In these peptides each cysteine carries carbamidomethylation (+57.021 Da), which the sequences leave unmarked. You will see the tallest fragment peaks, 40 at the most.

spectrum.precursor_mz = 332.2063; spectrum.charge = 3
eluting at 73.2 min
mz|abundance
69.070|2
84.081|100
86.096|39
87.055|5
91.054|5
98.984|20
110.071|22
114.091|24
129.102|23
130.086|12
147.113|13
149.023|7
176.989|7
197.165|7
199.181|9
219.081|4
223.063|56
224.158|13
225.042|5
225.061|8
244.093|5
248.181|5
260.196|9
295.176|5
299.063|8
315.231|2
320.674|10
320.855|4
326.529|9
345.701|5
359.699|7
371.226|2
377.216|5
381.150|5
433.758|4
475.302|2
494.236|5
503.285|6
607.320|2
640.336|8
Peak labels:
84.081  immonium K-17
86.096  immonium L/I
87.055  immonium N
110.071  immonium H
129.102  y1-18
130.086  y1-17
147.113  y1
260.196  y2
295.176  b5-17^2
320.674  y5^2
326.529  prec-17^3
359.699  b6-17^2
371.226  y3-18
377.216  y6^2
381.150  int HNE
433.758  y7^2
475.302  b4-17
494.236  int IHNE
503.285  y4
640.336  y5
Leading candidate: KIIHNEIK
Estimated probability: 99%
Other candidates: none found
Calculated monoisotopic mass: 993.5971 Da; Error: -0.0 ppm; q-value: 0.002; Order taken from the database: N5-E6

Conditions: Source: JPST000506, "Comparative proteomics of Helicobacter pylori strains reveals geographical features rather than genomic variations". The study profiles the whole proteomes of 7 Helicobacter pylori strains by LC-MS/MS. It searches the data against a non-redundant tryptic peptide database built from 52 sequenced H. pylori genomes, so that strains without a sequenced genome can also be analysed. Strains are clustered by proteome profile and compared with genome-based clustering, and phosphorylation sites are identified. Recorded for this sample: organism: Helicobacter pylori. Protease for the digest: trypsin.